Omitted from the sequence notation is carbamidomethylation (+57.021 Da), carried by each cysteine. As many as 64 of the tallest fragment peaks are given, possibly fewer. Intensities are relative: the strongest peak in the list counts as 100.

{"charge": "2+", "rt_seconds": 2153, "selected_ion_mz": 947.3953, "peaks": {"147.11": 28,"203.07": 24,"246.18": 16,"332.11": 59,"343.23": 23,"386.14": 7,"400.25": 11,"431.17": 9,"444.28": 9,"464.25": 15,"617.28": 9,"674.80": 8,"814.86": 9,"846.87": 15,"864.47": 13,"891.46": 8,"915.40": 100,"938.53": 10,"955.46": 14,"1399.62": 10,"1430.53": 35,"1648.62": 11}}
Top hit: SDEVDDYDGRYDAM(ox)VK
Confidence: very strong
PTMs: oxidation on M14
Precursor mass error: +1.4 ppm
Intensity explained: 74%
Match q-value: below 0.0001
Source protein: Uncharacterized protein (A0A7M7TCT7)
Residues: 1205-1220
Species: Nasonia vitripennis
Observed mass: 1892.776 Da
Residues the ladder does not order: S1-D2, Y7-D8, G9-D12, A13-M14
Assigned peaks: 147.11 (y1); 203.07 (b2); 246.18 (y2); 332.11 (b3); 400.25 (y4-CH4SO); 431.17 (b4); 464.25 (y4); 617.28 (y10^2+); 674.80 (y11^2+); 915.40 (parent-CH4SO^2+); 955.46 (y8); 1430.53 (b12)

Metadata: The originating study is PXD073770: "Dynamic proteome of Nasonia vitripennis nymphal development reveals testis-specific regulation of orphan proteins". In terms of species, the sample is from Nasonia vitripennis. Digestion: trypsin. The spectra were recorded on Q Exactive HF.